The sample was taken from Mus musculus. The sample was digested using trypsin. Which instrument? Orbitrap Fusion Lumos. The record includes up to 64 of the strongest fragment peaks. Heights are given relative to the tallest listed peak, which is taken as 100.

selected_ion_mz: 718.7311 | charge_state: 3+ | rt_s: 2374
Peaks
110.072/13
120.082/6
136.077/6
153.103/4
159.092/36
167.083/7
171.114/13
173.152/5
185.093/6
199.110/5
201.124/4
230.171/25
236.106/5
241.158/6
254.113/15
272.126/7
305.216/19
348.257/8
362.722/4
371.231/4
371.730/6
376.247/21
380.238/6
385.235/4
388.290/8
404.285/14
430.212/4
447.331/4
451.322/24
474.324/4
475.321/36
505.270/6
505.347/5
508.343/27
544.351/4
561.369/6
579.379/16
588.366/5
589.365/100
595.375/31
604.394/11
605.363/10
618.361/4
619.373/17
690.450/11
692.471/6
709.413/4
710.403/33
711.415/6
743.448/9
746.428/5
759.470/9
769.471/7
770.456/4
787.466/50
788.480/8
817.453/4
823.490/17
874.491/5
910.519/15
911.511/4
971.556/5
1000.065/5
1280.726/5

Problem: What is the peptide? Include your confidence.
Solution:
1. [TMTpro]-AVNPTPSSWSLDSGK[TMTpro] [99%]

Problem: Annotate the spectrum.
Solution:
* 451.322 = y1
* 508.343 = y2
* 595.375 = y3
* 710.403 = y4
* 823.490 = y5
* 910.519 = y6
* 475.321 = b2
* 589.365 = b3
* 787.466 = b5
* 971.556 = b7
* 348.257 = a1
* 447.331 = a2
* 561.369 = a3
* 759.470 = a5
* 167.083 = int. PS-18
* 171.114 = int. PT-28
* 185.093 = int. PS
* 199.110 = int. PT
* 201.124 = int. SL
* 254.113 = int. PSS-18
* 272.126 = int. PSS
* 159.092 = imm. W
* 305.216 = whole tag